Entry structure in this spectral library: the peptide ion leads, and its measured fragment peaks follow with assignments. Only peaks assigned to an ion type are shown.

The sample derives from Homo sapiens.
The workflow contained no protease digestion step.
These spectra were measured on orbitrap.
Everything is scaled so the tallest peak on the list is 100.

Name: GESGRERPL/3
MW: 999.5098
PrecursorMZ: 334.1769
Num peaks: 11
132.102 6 y1
159.077 19 a2
187.072 5 b2
229.156 12 y2
514.303 8 y4
710.397 9 y6-17
727.424 14 y6
796.444 5 y7-18
814.455 100 y7
925.488 16 y8-18
943.495 10 y8
Match confidence: firm